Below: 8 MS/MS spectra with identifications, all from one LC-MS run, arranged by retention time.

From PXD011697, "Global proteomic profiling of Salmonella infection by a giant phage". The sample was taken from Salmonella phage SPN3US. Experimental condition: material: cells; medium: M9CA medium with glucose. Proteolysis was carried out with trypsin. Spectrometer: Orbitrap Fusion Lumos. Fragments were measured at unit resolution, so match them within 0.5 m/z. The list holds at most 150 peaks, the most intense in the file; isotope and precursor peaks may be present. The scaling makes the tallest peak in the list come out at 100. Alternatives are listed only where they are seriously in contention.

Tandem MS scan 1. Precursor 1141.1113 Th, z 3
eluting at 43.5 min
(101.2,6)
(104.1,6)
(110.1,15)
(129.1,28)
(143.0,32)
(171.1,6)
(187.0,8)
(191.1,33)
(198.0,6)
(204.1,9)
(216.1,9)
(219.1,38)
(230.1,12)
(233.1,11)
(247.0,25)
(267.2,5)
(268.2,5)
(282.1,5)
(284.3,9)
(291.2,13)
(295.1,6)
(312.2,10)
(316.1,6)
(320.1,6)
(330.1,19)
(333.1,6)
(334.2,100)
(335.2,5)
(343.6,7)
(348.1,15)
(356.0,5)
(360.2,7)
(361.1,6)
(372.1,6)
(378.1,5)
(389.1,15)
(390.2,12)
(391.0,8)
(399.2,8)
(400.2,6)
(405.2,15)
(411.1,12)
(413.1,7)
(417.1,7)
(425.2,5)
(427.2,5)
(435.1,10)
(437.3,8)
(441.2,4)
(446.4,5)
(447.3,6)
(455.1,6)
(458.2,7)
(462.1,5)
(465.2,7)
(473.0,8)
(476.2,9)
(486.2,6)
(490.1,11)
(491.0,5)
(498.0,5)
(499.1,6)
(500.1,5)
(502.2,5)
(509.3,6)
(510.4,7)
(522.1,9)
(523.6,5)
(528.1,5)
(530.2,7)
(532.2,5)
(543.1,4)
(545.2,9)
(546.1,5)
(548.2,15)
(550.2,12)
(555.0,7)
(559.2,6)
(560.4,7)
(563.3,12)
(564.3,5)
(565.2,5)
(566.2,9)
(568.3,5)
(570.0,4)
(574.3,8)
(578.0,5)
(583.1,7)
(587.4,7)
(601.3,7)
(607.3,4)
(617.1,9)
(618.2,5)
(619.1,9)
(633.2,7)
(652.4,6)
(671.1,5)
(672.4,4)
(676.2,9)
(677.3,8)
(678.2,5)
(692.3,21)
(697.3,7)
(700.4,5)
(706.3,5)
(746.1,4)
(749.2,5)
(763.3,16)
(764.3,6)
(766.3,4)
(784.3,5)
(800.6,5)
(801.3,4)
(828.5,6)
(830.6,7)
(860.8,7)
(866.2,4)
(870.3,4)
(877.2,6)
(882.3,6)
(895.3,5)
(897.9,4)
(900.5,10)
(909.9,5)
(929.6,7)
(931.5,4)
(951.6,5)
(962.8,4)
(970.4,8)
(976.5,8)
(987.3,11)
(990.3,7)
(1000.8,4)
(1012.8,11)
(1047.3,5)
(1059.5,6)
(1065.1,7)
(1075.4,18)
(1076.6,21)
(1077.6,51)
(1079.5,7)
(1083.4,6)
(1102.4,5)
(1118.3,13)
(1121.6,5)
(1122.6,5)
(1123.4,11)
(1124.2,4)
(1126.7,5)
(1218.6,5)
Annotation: 204.1 -> y2 +KG; 291.2 -> y3 +S; 405.2 -> y4 +N; 476.2 -> y5 +A; 563.3 -> y6 +S; 692.3 -> y7 +E; 763.3 -> y8 +A; 900.5 -> y9 +H; 987.3 -> y10 +S; 1118.3 -> y11 +M; 219.1 -> b2 +SM; 334.2 -> b3 +D; 465.2 -> b4 +M; 566.2 -> b5 +T; 545.2 -> y6-H2O; 548.2 -> b5-H2O; 676.2 -> b6-H2O; 191.1 -> a2; 104.1 -> Imm-M; 110.1 -> Imm-H; 564.3 -> y6 isotope; 764.3 -> y8 isotope
Leading candidate: SMDMTQPEGEHSSHEGMEGMDMSHAESANSKG - 90%

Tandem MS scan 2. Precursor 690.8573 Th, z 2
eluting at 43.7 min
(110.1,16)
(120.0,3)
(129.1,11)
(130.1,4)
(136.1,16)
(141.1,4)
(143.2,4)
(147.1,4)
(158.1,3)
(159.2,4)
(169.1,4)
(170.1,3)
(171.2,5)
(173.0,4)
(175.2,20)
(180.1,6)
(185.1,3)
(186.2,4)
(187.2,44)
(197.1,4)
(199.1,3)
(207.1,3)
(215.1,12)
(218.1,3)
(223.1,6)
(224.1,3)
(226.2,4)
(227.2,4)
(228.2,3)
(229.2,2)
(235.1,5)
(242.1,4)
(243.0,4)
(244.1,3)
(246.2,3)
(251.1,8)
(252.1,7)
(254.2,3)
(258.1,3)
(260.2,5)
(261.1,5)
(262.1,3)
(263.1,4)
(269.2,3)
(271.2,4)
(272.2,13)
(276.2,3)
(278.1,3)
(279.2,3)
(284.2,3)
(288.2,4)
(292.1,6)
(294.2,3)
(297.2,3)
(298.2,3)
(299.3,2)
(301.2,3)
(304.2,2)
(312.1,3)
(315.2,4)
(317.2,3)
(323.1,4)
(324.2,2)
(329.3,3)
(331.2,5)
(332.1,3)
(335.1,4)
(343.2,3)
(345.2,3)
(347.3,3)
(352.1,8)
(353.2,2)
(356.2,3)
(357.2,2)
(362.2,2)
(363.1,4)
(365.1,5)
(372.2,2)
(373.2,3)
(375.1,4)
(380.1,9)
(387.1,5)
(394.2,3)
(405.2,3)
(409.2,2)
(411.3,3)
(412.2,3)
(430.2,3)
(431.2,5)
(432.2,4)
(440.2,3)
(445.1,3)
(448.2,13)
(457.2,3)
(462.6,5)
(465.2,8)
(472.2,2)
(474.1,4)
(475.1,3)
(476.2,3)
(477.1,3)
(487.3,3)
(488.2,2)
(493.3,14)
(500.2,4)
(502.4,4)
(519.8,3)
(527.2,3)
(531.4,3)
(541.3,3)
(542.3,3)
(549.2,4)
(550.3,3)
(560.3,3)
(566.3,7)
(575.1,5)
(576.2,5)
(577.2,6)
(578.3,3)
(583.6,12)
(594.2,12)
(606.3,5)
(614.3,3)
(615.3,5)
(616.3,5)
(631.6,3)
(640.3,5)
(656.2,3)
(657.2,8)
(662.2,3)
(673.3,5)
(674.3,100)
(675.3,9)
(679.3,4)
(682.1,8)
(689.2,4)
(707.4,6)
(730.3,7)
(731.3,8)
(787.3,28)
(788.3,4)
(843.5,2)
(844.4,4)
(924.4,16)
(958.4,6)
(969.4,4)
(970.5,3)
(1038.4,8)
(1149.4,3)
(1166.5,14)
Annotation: 175.2 -> y1 +R; 288.2 -> y2 +L; 448.2 -> y3 +C[+57.0215]; 674.3 -> y5 +PE; 787.3 -> y6 +L; 924.4 -> y7 +H; 1166.5 -> y10 +GAN; 583.6 -> y10^2; 215.1 -> b2 +TI; 272.2 -> b3 +G; 343.2 -> b4 +A; 457.2 -> b5 +N; 594.2 -> b6 +H; 707.4 -> b7 +L; 158.1 -> y1-NH3; 431.2 -> y3-NH3; 657.2 -> y5-NH3; 197.1 -> b2-H2O; 440.2 -> b5-NH3; 576.2 -> b6-H2O; 187.2 -> a2; 315.2 -> a4; 110.1 -> Imm-H; 675.3 -> y5 isotope; 788.3 -> y6 isotope
Leading candidate: TIGANHLPEC[+57.0215]LR - 99%

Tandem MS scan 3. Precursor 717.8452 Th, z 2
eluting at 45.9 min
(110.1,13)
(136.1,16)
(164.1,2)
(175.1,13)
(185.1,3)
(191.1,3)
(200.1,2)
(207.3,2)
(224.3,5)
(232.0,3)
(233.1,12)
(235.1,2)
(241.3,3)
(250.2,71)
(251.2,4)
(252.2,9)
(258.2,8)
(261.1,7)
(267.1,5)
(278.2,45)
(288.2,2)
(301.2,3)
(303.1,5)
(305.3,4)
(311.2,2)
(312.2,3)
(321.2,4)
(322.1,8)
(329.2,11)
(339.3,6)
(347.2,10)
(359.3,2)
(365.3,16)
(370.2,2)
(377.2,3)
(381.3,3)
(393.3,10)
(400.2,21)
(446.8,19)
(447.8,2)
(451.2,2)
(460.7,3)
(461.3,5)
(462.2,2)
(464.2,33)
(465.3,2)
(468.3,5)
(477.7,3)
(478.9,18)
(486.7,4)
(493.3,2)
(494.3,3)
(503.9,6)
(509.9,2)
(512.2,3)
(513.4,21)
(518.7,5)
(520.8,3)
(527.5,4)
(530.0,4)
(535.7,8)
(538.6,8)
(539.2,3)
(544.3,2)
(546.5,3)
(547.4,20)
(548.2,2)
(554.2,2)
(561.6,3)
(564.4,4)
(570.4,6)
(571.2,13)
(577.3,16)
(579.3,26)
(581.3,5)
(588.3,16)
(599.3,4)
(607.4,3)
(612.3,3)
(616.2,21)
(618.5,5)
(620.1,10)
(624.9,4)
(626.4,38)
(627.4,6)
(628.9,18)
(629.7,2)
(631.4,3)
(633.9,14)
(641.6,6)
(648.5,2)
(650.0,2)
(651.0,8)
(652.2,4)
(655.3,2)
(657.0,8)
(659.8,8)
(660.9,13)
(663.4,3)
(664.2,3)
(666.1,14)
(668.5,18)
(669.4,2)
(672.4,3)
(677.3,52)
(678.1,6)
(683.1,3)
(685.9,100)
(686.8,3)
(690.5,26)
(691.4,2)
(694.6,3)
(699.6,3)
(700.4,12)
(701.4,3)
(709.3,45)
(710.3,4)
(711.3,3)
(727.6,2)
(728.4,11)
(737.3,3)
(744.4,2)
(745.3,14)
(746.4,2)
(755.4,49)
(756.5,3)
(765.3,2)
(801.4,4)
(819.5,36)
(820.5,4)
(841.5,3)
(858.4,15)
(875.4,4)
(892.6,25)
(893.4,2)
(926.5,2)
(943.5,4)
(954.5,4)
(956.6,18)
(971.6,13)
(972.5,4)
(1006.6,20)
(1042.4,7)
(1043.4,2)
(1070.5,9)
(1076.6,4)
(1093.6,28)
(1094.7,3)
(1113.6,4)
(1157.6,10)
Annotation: 175.1 -> y1 +R; 322.1 -> y2 +M[+15.9949]; 393.3 -> y3 +A; 464.2 -> y4 +A; 577.3 -> y5 +I; 690.5 -> y6 +L; 819.5 -> y7 +E; 956.6 -> y8 +H; 478.9 -> y8^2; 1070.5 -> y9 +N; 1157.6 -> y10 +S; 579.3 -> y10^2; 660.9 -> y11^2 +Y; 278.2 -> b2 +NY; 365.3 -> b3 +S; 616.2 -> b5 +NH; 745.3 -> b6 +E; 858.4 -> b7 +L; 971.6 -> b8 +I; 1113.6 -> b10 +AA; 801.4 -> y7-H2O; 261.1 -> b2-NH3; 347.2 -> b3-H2O; 461.3 -> b4-H2O; 599.3 -> b5-NH3; 728.4 -> b6-NH3; 954.5 -> b8-NH3; 250.2 -> a2; 451.2 -> a4; 588.3 -> a5; 709.3 -> precursor-H2O^2; 110.1 -> Imm-H; 136.1 -> Imm-Y; 465.3 -> y4 isotope; 691.4 -> y6 isotope; 746.4 -> b6 isotope; 820.5 -> y7 isotope; 972.5 -> b8 isotope
Leading candidate: NYSNHELIAAM[+15.9949]R - 99%

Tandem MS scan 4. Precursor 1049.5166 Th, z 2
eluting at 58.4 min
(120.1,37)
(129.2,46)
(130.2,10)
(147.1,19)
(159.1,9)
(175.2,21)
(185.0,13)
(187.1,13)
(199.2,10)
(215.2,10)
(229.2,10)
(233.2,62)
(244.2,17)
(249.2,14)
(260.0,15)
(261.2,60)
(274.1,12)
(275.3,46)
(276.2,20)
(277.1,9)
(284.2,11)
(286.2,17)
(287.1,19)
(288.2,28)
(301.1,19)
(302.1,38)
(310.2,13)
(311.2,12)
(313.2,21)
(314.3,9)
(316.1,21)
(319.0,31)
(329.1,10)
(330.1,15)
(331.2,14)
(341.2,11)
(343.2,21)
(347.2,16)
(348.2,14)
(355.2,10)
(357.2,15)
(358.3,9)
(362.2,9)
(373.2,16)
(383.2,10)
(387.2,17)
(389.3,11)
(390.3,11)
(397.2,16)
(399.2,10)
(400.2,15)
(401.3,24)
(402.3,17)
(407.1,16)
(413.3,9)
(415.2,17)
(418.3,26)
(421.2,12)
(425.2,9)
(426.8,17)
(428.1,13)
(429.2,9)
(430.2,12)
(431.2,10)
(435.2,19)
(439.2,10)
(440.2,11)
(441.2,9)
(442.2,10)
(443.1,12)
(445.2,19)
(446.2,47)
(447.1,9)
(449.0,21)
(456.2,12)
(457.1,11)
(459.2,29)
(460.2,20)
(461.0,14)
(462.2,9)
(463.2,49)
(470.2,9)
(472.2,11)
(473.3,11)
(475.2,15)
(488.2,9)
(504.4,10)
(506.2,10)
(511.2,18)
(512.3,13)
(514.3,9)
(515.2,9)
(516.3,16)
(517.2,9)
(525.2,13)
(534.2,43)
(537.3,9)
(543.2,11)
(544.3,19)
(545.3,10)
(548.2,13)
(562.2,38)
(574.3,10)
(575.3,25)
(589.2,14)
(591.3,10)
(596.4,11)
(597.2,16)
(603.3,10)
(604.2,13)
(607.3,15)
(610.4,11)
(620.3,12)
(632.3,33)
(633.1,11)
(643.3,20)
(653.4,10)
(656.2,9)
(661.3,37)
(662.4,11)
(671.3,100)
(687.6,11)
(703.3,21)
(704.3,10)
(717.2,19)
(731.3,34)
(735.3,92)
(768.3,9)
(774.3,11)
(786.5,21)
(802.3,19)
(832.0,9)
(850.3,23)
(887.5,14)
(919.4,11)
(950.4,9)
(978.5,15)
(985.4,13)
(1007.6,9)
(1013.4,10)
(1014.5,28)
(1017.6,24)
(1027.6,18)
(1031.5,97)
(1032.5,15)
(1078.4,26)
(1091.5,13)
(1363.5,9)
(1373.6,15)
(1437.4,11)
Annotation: 147.1 -> y1 +K; 275.3 -> y2 +K; 537.3 -> y4 +M[+15.9949]D; 735.3 -> y6 +PT; 850.3 -> y7 +D; 978.5 -> y8 +K; 1091.5 -> y9 +L; 261.2 -> b2 +FL; 348.2 -> b3 +S; 463.2 -> b4 +D; 562.2 -> b5 +V; 661.3 -> b6 +V; 1363.5 -> b12; 731.3 -> b13^2 +P; 373.2 -> y3-NH3; 620.3 -> y5-H2O; 330.1 -> b3-H2O; 445.2 -> b4-H2O; 544.3 -> b5-H2O; 643.3 -> b6-H2O; 233.2 -> a2; 435.2 -> a4; 534.2 -> a5; 662.4 -> b6 isotope
Leading candidate: FLSDVVC[+57.0215]ADLKDPTM[+15.9949]DKK - 99%

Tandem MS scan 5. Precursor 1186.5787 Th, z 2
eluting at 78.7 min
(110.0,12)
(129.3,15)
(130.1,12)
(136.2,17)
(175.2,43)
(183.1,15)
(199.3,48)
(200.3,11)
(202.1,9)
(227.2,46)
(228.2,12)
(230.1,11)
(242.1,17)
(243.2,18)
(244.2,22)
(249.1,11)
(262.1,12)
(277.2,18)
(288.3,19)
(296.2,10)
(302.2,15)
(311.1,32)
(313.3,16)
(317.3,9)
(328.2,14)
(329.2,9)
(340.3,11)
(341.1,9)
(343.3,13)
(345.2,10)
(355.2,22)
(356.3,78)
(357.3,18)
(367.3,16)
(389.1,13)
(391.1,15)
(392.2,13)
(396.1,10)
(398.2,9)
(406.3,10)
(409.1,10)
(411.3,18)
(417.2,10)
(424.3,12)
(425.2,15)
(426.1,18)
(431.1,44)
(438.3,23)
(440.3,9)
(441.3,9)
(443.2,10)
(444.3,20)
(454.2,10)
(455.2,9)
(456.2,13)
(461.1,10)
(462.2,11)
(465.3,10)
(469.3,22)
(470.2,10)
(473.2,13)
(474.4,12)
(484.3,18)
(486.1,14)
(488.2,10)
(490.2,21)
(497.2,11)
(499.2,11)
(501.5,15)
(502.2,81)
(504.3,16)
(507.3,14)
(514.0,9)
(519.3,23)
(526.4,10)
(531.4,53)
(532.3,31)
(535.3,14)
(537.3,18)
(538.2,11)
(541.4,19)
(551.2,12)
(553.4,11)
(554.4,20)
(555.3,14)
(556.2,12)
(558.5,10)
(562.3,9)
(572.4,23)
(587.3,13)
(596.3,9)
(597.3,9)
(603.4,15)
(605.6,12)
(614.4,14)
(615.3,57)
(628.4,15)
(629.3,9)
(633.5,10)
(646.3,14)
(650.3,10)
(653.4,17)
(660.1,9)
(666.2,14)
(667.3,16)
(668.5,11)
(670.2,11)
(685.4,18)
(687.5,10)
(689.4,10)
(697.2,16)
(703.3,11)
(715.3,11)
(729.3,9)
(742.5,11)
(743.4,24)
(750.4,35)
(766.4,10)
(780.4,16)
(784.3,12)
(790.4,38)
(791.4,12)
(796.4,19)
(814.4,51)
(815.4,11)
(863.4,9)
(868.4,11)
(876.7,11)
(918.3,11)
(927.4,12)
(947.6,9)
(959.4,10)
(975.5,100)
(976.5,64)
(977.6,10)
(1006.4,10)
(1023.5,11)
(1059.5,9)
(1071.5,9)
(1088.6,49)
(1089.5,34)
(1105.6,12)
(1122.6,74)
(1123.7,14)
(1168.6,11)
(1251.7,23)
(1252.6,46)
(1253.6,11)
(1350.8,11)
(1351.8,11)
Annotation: 175.2 -> y1 +R; 288.3 -> y2 +I; 531.4 -> y4 +NE; 646.3 -> y5 +D; 703.3 -> y6 +G; 790.4 -> y7 +S; 975.5 -> y9 +GQ; 1088.6 -> y10 +L; 1251.7 -> y11 +Y; 1350.8 -> y12 +V; 227.2 -> b2 +IL; 356.3 -> b3 +E; 469.3 -> b4 +L; 628.4 -> y5-H2O; 685.4 -> y6-H2O; 614.4 -> b5-H2O; 199.3 -> a2; 328.2 -> a3; 136.2 -> Imm-Y; 357.3 -> b3 isotope; 470.2 -> b4 isotope; 791.4 -> y7 isotope; 976.5 -> y9 isotope; 1089.5 -> y10 isotope; 1351.8 -> y12 isotope
Leading candidate: ILELYM[+15.9949]NEVYLGQSGDNEIR - 99%

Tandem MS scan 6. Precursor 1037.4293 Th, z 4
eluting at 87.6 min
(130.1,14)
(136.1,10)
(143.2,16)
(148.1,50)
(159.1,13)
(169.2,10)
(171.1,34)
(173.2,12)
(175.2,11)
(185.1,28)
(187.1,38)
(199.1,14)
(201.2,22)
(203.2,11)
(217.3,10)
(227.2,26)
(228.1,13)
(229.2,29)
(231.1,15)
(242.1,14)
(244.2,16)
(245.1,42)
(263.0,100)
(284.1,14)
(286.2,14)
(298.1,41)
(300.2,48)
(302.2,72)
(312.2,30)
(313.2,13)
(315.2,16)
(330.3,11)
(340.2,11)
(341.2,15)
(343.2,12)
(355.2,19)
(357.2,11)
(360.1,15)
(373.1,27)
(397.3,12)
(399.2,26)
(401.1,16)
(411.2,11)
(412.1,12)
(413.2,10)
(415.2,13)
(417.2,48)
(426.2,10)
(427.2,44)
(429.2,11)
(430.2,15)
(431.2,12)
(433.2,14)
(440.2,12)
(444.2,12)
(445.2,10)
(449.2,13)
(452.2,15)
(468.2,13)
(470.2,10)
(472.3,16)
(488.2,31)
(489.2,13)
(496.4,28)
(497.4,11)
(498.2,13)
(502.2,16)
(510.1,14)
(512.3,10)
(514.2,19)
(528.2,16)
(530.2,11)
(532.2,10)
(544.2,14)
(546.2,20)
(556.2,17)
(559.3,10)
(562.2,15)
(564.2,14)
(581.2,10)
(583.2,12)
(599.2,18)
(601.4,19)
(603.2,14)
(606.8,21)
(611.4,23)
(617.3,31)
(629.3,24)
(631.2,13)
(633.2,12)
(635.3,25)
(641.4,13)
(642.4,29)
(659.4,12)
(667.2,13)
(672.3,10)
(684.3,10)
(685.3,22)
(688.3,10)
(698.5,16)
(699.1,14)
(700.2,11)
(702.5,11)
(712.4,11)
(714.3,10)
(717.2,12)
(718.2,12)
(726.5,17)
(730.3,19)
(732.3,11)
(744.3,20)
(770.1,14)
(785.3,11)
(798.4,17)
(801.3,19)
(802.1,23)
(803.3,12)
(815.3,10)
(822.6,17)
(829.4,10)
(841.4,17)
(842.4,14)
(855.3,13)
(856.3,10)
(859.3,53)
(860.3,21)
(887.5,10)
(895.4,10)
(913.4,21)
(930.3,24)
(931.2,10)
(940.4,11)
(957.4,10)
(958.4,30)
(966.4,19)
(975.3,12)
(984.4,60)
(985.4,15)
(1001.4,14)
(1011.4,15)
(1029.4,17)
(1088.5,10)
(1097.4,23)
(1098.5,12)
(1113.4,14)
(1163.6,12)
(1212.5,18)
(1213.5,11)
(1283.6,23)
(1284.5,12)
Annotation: 148.1 -> y1 +E; 263.0 -> y2 +D; 449.2 -> y4 +DA; 564.2 -> y5 +D; 635.3 -> y6 +A; 171.1 -> b2 +VA; 300.2 -> b3 +E; 397.3 -> b4 +P; 496.4 -> b5 +V; 611.4 -> b6 +D; 855.3 -> b8 +DE; 984.4 -> b9 +E; 1097.4 -> b10 +L; 1212.5 -> b11 +D; 1283.6 -> b12 +A; 245.1 -> y2-H2O; 546.2 -> y5-H2O; 617.3 -> y6-H2O; 966.4 -> b9-H2O; 143.2 -> a2; 497.4 -> b5 isotope; 985.4 -> b9 isotope; 1098.5 -> b10 isotope; 1213.5 -> b11 isotope; 1284.5 -> b12 isotope
Leading candidate: VAEPVDDEELDAIDGSVAEGDEDIAPEAESDDDVADDADE - 90%

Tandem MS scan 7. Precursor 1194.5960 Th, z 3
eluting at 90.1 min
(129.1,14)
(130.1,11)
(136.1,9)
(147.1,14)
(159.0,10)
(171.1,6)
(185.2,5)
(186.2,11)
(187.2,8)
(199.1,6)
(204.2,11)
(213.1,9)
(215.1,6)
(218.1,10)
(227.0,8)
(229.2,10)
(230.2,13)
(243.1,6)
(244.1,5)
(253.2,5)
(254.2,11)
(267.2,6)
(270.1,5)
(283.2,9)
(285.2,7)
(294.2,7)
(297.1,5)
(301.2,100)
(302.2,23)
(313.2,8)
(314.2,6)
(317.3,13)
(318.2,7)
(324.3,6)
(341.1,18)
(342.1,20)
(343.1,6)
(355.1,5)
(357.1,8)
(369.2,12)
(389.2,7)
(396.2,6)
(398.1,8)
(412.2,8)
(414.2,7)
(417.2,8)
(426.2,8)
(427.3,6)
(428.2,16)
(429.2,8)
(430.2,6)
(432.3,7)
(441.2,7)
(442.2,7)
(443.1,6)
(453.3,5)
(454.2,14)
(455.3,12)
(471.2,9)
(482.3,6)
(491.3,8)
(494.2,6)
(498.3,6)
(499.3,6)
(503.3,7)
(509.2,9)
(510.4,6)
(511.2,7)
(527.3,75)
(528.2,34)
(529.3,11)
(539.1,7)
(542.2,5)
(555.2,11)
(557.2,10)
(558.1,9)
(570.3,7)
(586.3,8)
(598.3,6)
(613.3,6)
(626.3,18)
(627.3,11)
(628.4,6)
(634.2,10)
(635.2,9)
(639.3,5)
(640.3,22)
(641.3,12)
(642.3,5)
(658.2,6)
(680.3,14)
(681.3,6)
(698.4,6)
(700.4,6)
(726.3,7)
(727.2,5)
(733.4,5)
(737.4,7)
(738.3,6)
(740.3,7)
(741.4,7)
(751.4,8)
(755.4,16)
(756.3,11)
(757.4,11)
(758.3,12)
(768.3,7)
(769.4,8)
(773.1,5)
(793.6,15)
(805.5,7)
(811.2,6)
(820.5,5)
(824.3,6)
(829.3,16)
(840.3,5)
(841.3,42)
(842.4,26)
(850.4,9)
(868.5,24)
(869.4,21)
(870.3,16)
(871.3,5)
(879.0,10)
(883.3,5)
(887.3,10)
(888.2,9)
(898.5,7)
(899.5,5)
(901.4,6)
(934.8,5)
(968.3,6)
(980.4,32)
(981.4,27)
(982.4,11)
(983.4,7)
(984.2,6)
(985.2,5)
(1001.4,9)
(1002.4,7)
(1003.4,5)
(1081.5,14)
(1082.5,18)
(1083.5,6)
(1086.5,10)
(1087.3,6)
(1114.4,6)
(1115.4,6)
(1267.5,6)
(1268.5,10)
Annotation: 147.1 -> y1 +K; 204.2 -> y2 +G; 301.2 -> y3 +P; 640.3 -> y6 +LPE; 883.3 -> y8 +DQ; 980.4 -> y9 +P; 1081.5 -> y10 +T; 1267.5 -> y11 +W; 285.2 -> b3 +GKV; 414.2 -> b4 +E; 626.3 -> b6 +LV; 755.4 -> b7 +E; 868.5 -> b8 +I; 283.2 -> y3-H2O; 267.2 -> b3-H2O; 396.2 -> b4-H2O; 737.4 -> b7-H2O; 850.4 -> b8-H2O; 186.2 -> b2 or y2-H2O; 509.2 -> b5-H2O or y5-H2O; 527.3 -> y5 or b5; 136.1 -> Imm-Y; 159.0 -> Imm-W; 641.3 -> y6 isotope
Leading candidate: GKVELVEIPTNDETNDNIVAYWTPDQLPEPGK - 99%

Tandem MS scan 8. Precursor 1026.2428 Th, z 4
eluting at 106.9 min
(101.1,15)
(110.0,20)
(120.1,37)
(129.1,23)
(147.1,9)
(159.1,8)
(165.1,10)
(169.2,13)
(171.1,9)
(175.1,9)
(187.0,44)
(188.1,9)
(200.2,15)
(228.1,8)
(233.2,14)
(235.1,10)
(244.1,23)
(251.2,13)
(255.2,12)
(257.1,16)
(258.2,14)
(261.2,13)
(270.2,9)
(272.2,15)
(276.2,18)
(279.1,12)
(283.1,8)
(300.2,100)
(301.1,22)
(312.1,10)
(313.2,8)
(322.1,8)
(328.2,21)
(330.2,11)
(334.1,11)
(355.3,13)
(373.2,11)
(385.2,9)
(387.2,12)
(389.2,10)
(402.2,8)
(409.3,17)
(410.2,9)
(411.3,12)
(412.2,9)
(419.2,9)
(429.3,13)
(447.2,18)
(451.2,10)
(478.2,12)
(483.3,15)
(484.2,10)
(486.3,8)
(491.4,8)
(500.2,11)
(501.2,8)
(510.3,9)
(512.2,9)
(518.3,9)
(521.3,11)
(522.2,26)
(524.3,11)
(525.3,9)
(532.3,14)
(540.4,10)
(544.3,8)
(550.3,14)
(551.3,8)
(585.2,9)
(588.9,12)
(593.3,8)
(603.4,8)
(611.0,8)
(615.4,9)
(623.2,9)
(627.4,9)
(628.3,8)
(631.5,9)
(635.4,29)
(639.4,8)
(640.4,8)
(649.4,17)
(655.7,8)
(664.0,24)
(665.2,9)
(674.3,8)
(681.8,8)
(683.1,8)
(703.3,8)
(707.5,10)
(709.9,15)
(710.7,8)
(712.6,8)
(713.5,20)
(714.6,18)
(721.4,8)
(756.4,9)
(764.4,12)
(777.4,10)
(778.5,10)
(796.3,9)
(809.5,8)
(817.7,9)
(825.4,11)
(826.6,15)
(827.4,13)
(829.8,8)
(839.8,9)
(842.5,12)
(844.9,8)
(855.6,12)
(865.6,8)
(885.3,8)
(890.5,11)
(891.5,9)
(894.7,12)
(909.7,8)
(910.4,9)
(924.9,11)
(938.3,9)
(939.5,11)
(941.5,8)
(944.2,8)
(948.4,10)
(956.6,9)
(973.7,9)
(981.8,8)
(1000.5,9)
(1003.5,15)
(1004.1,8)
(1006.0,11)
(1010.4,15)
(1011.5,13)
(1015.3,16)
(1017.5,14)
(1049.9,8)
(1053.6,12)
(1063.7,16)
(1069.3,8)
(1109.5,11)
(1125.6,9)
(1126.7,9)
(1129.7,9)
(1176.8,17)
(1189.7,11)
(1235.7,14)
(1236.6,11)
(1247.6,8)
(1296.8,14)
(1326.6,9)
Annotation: 175.1 -> y1 +R; 322.1 -> y2 +M[+15.9949]; 451.2 -> y3 +E; 550.3 -> y4 +V; 649.4 -> y5 +V; 890.5 -> y7 +LQ; 1003.5 -> y8 +L; 1326.6 -> y11 +HDA; 1049.9 -> y18^2; 187.0 -> b2 +DA; 300.2 -> b3 +L; 447.2 -> b4 +F; 159.1 -> a2; 110.0 -> Imm-H; 120.1 -> Imm-F
Leading candidate: DALFQSDAFVDKLEEGHTSEVNDEVHDALLQVVEM[+15.9949]R - 90%